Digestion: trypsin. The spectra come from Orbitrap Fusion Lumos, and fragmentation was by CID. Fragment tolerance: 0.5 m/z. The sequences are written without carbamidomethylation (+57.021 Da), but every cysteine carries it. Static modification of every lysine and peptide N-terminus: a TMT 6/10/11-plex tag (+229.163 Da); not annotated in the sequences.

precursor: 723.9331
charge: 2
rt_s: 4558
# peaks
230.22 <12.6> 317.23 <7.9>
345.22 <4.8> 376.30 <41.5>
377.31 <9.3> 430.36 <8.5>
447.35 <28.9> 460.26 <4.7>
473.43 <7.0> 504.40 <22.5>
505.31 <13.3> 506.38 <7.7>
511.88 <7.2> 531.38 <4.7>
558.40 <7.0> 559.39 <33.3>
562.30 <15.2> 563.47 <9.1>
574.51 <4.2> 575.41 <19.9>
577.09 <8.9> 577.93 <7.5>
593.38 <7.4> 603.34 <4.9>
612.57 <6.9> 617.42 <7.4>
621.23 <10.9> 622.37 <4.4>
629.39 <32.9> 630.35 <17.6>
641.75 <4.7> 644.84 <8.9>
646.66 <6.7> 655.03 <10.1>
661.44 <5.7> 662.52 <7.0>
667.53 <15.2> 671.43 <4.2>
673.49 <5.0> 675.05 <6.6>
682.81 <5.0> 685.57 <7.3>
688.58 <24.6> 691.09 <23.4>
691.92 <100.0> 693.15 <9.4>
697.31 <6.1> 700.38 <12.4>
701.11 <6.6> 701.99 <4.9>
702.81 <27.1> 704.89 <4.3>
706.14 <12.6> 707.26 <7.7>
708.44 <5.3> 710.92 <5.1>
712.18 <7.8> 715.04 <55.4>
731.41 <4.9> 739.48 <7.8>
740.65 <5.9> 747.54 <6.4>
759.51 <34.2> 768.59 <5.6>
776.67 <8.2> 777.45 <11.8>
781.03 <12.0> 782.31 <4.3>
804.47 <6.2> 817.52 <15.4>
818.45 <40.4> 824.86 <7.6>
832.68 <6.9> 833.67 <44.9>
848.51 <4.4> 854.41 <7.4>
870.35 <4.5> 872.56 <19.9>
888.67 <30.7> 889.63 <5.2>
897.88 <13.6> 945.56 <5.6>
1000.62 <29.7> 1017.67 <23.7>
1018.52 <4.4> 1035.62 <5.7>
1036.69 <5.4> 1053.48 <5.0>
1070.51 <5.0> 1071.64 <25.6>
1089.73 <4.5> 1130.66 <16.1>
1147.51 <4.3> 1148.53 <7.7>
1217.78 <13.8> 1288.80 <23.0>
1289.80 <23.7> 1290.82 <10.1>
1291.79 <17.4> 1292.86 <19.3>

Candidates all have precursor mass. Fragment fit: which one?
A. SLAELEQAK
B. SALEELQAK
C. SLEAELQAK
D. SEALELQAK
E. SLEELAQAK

C. Matched b and y ions by option: 14 for A, 14 for B, 17 for C, 13 for D and 15 for E.

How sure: 99%
Annotated peaks: 317.23 is b(1), 376.30 is y(1), 377.31 is y(1)+i, 430.36 is b(2), 447.35 is y(2), 531.38 is a(3), 558.40 is y(3)-17, 559.39 is b(3), 575.41 is y(3), 671.43 is y(4)-17, 688.58 is y(4), 715.04 is parent-18(2+), 759.51 is b(5), 817.52 is y(5), 872.56 is b(6), 888.67 is y(6), 889.63 is y(6)+i, 1000.62 is b(7), 1017.67 is y(7), 1018.52 is y(7)+i, 1071.64 is b(8), 1130.66 is y(8)